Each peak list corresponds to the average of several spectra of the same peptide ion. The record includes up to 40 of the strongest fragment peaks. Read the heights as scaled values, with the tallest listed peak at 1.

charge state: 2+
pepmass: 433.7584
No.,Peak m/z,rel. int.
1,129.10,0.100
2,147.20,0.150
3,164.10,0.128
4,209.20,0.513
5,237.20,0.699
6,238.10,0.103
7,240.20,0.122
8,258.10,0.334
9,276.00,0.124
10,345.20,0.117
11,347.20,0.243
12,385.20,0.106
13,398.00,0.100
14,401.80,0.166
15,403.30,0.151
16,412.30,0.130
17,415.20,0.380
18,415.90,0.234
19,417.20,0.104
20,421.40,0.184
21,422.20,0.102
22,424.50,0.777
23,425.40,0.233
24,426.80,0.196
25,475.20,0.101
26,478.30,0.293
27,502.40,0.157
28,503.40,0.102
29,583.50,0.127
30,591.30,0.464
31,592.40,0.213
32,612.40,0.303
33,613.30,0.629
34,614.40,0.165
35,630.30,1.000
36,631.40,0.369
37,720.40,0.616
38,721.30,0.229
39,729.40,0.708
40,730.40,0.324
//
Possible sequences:
1. HVQLLEK (high, 99%)
Modifications: none
Elemental formula: C39H67N11O11
Intensity explained: 62%
Bonds covered: 6 of 6
Order not fixed by the main ion series: none
Peak assignments:
147.20 y1+
276.00 y2+
502.40 y4+
630.30 y5+
729.40 y6+
237.20 b2+
478.30 b4+
591.30 b5+
720.40 b6+
129.10 y1-H2O+
347.20 b3-H2O+
209.20 a2+
424.50 precursor-H2O++
592.40 b5+ 13C
631.40 y5+ 13C
721.30 b6+ 13C
730.40 y6+ 13C

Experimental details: Sample from Schizosaccharomyces pombe. Dissociation method: CID. Fragment tolerance: 0.5 m/z.